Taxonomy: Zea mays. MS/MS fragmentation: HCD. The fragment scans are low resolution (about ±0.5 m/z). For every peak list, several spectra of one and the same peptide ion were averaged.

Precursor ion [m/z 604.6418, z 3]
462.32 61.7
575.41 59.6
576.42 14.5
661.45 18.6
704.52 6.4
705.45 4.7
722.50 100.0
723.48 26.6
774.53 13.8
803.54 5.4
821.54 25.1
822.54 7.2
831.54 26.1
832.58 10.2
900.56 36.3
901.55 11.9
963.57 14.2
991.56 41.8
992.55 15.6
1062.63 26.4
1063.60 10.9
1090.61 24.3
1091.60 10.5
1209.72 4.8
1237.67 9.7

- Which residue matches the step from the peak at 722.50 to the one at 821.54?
  The gap equals 99.04 and corresponds to valine (V), which has a residue mass of 99.07.

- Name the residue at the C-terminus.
  R = arginine.

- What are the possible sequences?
  FVREELGC(+57.02)VFLTGER
How sure: 99%

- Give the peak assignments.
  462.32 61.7 y4
575.41 59.6 y5
576.42 14.5 none
661.45 18.6 b5
704.52 6.4 y6-H2O
705.45 4.7 none
722.50 100.0 y6
723.48 26.6 y6 isotope
774.53 13.8 b6
803.54 5.4 none
821.54 25.1 y7
822.54 7.2 y7 isotope
831.54 26.1 b7
832.58 10.2 b7 isotope
900.56 36.3 none
901.55 11.9 none
963.57 14.2 y8-H2O or a8
991.56 41.8 b8
992.55 15.6 b8 isotope
1062.63 26.4 a9
1063.60 10.9 none
1090.61 24.3 b9
1091.60 10.5 b9 isotope
1209.72 4.8 a10
1237.67 9.7 b10

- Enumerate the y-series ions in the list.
  y4, y5, y6 and y7.